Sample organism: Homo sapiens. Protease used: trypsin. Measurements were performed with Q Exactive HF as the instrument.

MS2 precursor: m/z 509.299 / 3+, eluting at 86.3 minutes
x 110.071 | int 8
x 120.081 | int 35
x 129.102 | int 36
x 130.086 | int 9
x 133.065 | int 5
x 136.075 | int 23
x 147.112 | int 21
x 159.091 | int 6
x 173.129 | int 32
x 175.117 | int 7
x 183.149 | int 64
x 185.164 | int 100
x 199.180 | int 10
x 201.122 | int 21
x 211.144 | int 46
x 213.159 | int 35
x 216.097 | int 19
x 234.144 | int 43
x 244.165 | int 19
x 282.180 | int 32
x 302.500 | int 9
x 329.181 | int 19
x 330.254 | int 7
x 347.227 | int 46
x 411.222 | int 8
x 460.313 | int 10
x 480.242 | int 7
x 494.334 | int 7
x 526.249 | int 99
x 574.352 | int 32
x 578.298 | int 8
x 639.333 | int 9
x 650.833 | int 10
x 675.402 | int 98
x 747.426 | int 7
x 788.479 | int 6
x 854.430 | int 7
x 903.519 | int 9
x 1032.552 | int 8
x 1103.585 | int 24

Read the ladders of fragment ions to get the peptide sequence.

The neutral mass is 1524.875 Da for the 3+ precursor at m/z 509.299.

Starting from water plus a proton (19.018), the y series reads from the C-terminus:
y1 147.112: +128.094 = K
y2 234.144: +87.032 = S
y3 347.227: +113.083 = L/I
y4 460.313: +113.086 = L/I
y5 574.352: +114.039 = N
y6 675.402: +101.050 = T
y7 788.479: +113.077 = L/I
y8 903.519: +115.040 = D
y9 1032.552: +129.033 = E
y10 1103.585: +71.033 = A
What remains between the final y ion and the whole peptide (MH+)? 422.30 = a stretch of undetermined residues

Start at 1.007 (a proton) and follow the b series from the N-terminus:
b2 213.159: +212.152 = a gap that fits L/I + V (order open)
b(n) 494.334: +281.175 = a stretch of undetermined residues

b 213.159 plus y 1103.585 differs from the neutral mass plus two protons by 210.15 = a gap that fits L/I + P (order open)

Result: {212.152}{210.15}AEDLTNLLSK, incomplete where a mass is shown. Each L may be isoleucine.

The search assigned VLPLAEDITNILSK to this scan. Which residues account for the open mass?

212.152 Da is VL, whose residues add up to 212.152.
210.15 Da is PL, whose residues add up to 210.137.
Calculated mass 1524.876 Da; observed 1524.875 Da.

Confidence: 0.99
Fragment annotation: 147.112 = y1; 234.144 = y2; 347.227 = y3; 460.313 = y4; 574.352 = y5; 675.402 = y6; 788.479 = y7; 903.519 = y8; 1032.552 = y9; 1103.585 = y10; 213.159 = b2; 494.334 = b5; 129.102 = y1-H2O; 130.086 = y1-NH3; 185.164 = a2; 173.129 = int. LS-CO; 183.149 = int. LP-CO; 201.122 = int. LS; 211.144 = int. LP; 216.097 = int. TN; 282.180 = int. PLA; 329.181 = int. ITN; 411.222 = int. PLAE; 526.249 = int. PLAED; 639.333 = int. PLAEDI